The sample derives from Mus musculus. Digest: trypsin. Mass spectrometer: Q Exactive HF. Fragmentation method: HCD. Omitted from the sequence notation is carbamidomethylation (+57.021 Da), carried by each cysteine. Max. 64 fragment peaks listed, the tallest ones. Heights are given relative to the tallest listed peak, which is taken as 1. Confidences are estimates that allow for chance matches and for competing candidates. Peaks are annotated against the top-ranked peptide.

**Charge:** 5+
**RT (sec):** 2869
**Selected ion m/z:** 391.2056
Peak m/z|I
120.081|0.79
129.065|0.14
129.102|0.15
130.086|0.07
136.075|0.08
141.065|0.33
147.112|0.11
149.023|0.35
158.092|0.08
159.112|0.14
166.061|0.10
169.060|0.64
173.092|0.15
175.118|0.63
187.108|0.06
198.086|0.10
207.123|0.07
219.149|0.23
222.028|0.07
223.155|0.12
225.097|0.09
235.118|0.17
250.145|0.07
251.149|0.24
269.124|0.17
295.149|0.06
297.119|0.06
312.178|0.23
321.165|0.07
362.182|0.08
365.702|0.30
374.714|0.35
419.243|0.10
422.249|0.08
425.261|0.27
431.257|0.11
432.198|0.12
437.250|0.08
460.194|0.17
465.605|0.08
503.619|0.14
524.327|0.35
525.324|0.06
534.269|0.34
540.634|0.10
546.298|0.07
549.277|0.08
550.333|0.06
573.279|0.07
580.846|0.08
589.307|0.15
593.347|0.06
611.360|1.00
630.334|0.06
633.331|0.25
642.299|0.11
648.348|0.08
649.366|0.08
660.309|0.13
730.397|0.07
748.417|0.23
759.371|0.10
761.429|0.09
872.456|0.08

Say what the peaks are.
175.118  y1 +R
312.178  y2 +H
425.261  y3 +L
524.327  y4 +V
611.360  y5 +S
748.417  y6 +H
374.714  y6^2
250.145  y6^3
431.257  y7^2 +L
580.846  y10^2 +LSV
465.605  y12^3 +PH
503.619  y14^3 +GG
158.092  y1-NH3
295.149  y2-NH3
593.347  y5-H2O
422.249  y7-H2O^2
169.060  b2-H2O
297.119  b4-H2O
129.065  int(GA)
159.112  int(SV-CO)
187.108  int(SV)
207.123  int(PH-CO)
223.155  int(HL-CO)
225.097  int(HS)
235.118  int(PH)
251.149  int(HL)
437.250  int(HLSV)

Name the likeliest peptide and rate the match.
EGGAEGGPHLSVLHSVLHR
How sure: 99%
Not ruled out: none close

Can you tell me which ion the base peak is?
The peak at m/z 611.360 is y5: the last 5 residues (SVLHR), charge 1+.